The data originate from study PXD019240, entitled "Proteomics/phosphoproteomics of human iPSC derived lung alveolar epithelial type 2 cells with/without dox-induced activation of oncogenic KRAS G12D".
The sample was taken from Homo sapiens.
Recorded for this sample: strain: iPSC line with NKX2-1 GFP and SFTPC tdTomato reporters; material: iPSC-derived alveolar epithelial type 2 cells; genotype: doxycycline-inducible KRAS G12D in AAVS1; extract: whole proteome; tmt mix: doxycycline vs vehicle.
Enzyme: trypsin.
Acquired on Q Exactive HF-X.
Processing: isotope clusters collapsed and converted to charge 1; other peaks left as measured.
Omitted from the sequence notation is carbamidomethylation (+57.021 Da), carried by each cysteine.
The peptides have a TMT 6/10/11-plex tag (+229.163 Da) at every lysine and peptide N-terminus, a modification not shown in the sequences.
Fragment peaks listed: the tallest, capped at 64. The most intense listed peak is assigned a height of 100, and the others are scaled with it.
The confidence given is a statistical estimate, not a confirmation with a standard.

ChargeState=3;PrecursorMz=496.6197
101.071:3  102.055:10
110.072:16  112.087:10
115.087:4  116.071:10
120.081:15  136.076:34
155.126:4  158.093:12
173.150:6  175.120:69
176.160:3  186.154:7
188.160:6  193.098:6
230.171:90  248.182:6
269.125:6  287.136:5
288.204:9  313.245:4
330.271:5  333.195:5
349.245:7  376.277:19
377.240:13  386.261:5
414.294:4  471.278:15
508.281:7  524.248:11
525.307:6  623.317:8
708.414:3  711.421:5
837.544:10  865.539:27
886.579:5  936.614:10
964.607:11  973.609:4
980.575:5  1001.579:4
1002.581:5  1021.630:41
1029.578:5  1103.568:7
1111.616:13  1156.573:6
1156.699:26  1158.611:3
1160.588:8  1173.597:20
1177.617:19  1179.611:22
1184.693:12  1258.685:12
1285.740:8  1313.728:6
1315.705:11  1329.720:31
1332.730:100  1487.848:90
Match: FMKVGYER
Conf.: very strong, 99%
Modified residues: only the fixed ones
Formula: C63[13C]8H112N14[15N]2O16S
Monoisotopic mass: 1486.8372 Da
Mass error: +0.0 ppm
Intensity explained: 57%
Backbone bonds with an ion: 7 of 7
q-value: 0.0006
Species: Homo sapiens
Order not shown by the fragments: none
Matched peaks: cleaved tag (230.17) | prec (1487.85) | y1 (175.12) | b5 (1021.63) | imm. Y (136.08) | b3 (865.54) | a6 (1156.70) | imm. F (120.08) | b1 (377.24) | y7 (1111.62) | b6 (1184.69) | y1-NH3 (158.09) | y4 (524.25) | b4 (964.61) | a3 (837.54) | imm. R-NH3 (112.09) | imm. E (102.06) | a4 (936.61) | a7 (1285.74) | y5 (623.32) | a1 (349.25) | b2 (508.28) | b7 (1313.73) | y2-NH3 (287.14) | y6 (980.58)